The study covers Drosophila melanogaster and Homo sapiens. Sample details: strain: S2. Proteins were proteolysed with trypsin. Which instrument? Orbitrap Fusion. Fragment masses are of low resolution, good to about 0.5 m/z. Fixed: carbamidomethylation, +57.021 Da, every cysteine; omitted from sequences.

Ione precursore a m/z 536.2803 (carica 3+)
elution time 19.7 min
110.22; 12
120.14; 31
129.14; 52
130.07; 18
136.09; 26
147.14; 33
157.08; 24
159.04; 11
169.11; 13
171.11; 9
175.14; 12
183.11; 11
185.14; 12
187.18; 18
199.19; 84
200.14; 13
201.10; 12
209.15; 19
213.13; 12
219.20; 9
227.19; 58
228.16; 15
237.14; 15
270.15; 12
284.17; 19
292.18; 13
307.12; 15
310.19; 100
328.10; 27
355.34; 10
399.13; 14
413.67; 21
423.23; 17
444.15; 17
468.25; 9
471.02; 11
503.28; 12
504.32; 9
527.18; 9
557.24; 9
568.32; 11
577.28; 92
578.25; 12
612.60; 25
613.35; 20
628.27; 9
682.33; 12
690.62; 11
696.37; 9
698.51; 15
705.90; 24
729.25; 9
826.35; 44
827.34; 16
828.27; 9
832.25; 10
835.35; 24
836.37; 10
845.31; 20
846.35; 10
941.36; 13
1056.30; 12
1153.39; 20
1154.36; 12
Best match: ILGVAPDDPTALHCK [99%]
Modifications: only the fixed ones
Elemental formula: C70H115N19O22S
Precursor error: +0.4 ppm
Intensity explained: 43%
Bond coverage: 12 of 14
Protein's organism: Drosophila melanogaster
Order not shown by the fragments: V4-A5
Labelled peaks: y1+ 147.14 | y2+ 307.12 | y3+ 444.15 | y4+ 557.24 | y5+ 628.27 | y6+ 729.25 | y7+ 826.35 | y7++ 413.67 | y8+ 941.36 | y9+ 1056.30 | y10+ 1153.39 | y10++ 577.28 | b2+ 227.19 | b3+ 284.17 | y1-H2O+ 129.14 | b2-H2O+ 209.15 | a2+ 199.19 | y7+ 13C 827.34 | y10+ 13C 1154.36